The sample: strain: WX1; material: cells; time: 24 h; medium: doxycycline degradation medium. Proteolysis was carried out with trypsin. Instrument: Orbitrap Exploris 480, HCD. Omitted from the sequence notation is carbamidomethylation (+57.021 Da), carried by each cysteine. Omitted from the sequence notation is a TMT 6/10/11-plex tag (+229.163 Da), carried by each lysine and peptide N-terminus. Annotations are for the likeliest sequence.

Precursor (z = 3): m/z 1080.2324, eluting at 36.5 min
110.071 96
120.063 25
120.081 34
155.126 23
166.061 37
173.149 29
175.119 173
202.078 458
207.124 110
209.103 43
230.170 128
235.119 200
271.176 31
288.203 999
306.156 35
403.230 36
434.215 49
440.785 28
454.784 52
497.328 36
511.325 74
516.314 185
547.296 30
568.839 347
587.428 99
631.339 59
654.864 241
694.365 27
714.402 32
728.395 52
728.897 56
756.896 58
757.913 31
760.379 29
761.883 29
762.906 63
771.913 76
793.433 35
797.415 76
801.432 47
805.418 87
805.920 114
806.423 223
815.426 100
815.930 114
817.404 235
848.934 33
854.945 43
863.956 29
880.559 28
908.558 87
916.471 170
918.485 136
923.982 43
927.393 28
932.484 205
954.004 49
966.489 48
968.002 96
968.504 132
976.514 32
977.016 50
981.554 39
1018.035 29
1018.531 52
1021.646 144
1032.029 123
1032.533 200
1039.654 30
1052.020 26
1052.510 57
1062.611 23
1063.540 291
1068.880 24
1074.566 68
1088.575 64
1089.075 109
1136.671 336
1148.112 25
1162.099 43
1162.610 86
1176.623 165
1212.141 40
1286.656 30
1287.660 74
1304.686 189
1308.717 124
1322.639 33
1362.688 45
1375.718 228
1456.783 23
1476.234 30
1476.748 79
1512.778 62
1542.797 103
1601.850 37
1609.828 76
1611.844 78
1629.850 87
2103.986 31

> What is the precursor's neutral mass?
3237.675 Da, the result of (m/z minus 1.00728) times 3.

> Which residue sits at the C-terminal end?
Arginine, written R.

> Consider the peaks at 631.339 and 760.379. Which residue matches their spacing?
The difference is 129.040, which corresponds to glutamate (E), residue mass 129.043.

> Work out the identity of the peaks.
110.071 (imm(H)) | 120.081 (imm(F)) | 175.119 (y1) | 207.124 (PH-CO internal) | 209.103 (HA internal) | 230.170 (whole tag) | 235.119 (PH internal) | 271.176 (y2-NH3) | 288.203 (y2) | 306.156 (PHA internal) | 403.230 (y3) | 434.215 (PHAQ internal) | 454.784 (b4++) | 511.325 (b5++) | 516.314 (y4) | 547.296 (PHAQL internal) | 568.839 (b6++) | 587.428 (b1) | 631.339 (y5) | 654.864 (b8++) | 694.365 (PHAQLF internal) | 728.395 (b9++) | 728.897 (b9++ isotope) | 756.896 (y13++) | 760.379 (y6) | 762.906 (b10-H2O++) | 771.913 (b10++) | 805.418 (y14++) | 805.920 (y14++ isotope) | 806.423 (b11-H2O++) | 815.426 (b11++) | 815.930 (b11++ isotope) | 817.404 (y7) | 848.934 (y15++) | 854.945 (b12-H2O++) | 863.956 (b12++) | 880.559 (a4) | 908.558 (b4) | 916.471 (y8) | 932.484 (b13++) | 968.002 (b14++) | 968.504 (b14++ isotope) | 1021.646 (b5) | 1032.029 (b15++) | 1032.533 (b15++ isotope) | 1063.540 (y9) | 1088.575 (b16++) | 1089.075 (b16++ isotope) | 1136.671 (b6) | 1162.099 (b17++) | 1162.610 (b17++ isotope) | 1176.623 (y10) | 1287.660 (y11-NH3) | 1304.686 (y11) | 1308.717 (b8) | 1375.718 (y12) | 1476.234 (b23++) | 1476.748 (b23++ isotope) | 1512.778 (y13) | 1601.850 (a11) | 1609.828 (y14) | 1611.844 (b11-H2O) | 1629.850 (b11)

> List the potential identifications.
KGTYLN(deam)GDFSSPHAQLFVGEDIDLR
Posterior probability: 99%

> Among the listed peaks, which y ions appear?
y1, y2, y3, y4, y5, y6, y7, y8, y9, y10, y11, y12, y13, y14 and y15.